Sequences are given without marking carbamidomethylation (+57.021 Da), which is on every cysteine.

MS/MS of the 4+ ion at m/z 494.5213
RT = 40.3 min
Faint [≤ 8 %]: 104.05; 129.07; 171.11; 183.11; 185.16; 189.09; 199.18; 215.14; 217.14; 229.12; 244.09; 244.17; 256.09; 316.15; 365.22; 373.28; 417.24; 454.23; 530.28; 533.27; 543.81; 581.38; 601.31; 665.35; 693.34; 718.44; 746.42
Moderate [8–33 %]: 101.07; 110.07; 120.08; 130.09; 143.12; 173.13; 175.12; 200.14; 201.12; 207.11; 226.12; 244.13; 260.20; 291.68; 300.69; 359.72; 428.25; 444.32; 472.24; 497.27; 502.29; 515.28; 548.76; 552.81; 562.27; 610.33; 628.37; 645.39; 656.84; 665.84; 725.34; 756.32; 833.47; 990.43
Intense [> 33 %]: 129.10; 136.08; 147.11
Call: AKLDSLQDTGIDHHALLK
Estimated confidence: very strong
Mods: none | Chemical formula: C86H143N25O28 | Precursor error: +1.3 ppm | Bond coverage: 14 of 17 | Source protein: EF-hand domain-containing protein (NUCB2, A0ABI7XS89) | Position in protein: 120-137 | Protein's organism: Felis catus | Measured neutral mass: 1974.056 Da
Peak annotations:
101.07 → Q immonium
110.07 → H immonium
129.10 → y1-H2O
130.09 → y1-NH3
147.11 → y1
183.11 → b2-NH3
200.14 → b2
260.20 → y2
316.15 → internal-LDS
359.72 → y6++
373.28 → y3
417.24 → y7++
428.25 → b4
444.32 → y4
497.27 → b5-H2O
502.29 → y9++
515.28 → b5
543.81 → y10-H2O++
552.81 → y10++
581.38 → y5
610.33 → y11++
628.37 → b6
665.35 → y12-H2O++
665.84 → y12-NH3++
718.44 → y6
833.47 → y7

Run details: Taxon: Felis catus. Sample details: strain: domestic short hair; material: kidney; health: AA amyloidosis with renal failure; setting: animal shelter. Peptides were produced with trypsin as the protease. The spectra come from Q Exactive, and fragmentation was by HCD.